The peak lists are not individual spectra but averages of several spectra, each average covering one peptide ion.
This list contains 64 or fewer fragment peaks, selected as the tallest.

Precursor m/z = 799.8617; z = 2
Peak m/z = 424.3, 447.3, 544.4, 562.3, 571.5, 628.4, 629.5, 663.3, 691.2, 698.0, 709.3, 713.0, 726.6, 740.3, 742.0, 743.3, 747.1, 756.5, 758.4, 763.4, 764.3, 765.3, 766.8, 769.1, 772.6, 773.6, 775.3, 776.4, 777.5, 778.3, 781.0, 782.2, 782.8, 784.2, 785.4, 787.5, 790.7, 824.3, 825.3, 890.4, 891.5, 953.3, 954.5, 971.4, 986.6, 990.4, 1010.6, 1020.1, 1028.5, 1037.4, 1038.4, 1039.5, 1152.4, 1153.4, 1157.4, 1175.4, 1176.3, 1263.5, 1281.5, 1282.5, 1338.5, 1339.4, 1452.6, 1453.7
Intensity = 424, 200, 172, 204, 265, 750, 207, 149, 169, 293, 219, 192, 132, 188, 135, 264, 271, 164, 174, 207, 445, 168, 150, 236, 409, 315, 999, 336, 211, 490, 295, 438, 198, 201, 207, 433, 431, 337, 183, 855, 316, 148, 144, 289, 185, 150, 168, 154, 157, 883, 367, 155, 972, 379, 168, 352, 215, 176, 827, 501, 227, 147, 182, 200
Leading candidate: FGIEDFDFGFYNK, 99%
Modified residues: none
Chemical formula: C78H99N15O22
Interpreted peaks:
| m/z | ion |
|---|---|
| 424.3 | y3 +YNK |
| 628.4 | y5 +GF |
| 775.3 | y6 +F |
| 890.4 | y7 +D |
| 1037.4 | y8 +F |
| 1152.4 | y9 +D |
| 1281.5 | y10 +E |
| 698.0 | y11++ +I |
| 447.3 | b4 |
| 562.3 | b5 +D |
| 709.3 | b6 +F |
| 824.3 | b7 +D |
| 971.4 | b8 +F |
| 1028.5 | b9 +G |
| 1175.4 | b10 +F |
| 1338.5 | b11 +Y |
| 1452.6 | b12 +N |
| 1263.5 | y10-H2O |
| 691.2 | b6-H2O |
| 953.3 | b8-H2O |
| 1157.4 | b10-H2O |
| 790.7 | precursor-H2O++ |
| 629.5 | y5 iso1 |
| 776.4 | y6 iso1 |
| 825.3 | b7 iso1 |
| 891.5 | y7 iso1 |
| 1038.4 | y8 iso1 |
| 1153.4 | y9 iso1 |
| 1176.3 | b10 iso1 |
| 1282.5 | y10 iso1 |
| 1339.4 | b11 iso1 |
| 1453.7 | b12 iso1 |

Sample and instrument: The biological source of the sample is Schizosaccharomyces pombe. Fragmentation type: CID. Low-resolution MS/MS; allow 0.5 m/z on fragment masses.